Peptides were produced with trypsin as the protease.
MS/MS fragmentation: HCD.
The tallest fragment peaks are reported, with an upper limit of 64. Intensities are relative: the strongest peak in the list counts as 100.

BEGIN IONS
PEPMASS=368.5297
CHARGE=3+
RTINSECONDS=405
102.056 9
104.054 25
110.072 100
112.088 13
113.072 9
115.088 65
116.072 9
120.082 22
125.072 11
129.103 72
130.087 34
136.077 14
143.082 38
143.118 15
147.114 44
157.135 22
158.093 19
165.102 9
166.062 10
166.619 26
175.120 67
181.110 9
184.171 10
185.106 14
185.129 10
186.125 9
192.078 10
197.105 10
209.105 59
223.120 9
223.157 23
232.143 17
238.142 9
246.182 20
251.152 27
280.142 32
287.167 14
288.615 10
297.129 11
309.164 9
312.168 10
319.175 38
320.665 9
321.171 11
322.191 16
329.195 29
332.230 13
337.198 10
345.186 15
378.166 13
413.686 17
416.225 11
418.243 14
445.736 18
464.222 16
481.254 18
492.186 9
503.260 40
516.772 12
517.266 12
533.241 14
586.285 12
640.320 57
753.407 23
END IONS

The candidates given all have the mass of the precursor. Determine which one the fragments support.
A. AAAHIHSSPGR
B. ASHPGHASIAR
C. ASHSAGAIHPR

Answer: A
Match counts for b and y ions: 13 for A, 2 for B and 2 for C.

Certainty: 0.99
Annotated peaks: imm(H) at 110.072; imm(R-NH3) at 112.088; a_2 at 115.088; b_2-H2O at 125.072; b_2 at 143.082; y_1-NH3 at 158.093; y_3++ at 165.102; y_1 at 175.120; internal AH-CO at 181.110; a_3 at 186.125; internal AH at 209.105; internal HI-CO at 223.157; y_2 at 232.143; internal HI at 251.152; internal AAH at 280.142; y_3-NH3 at 312.168; y_6++ at 320.665; y_9+++ at 321.171; internal AHI at 322.191; y_3 at 329.195; y_4 at 416.225; y_8++ at 445.736; y_9++ at 481.254; y_5 at 503.260; y_10++ at 516.772; y_6 at 640.320; y_7 at 753.407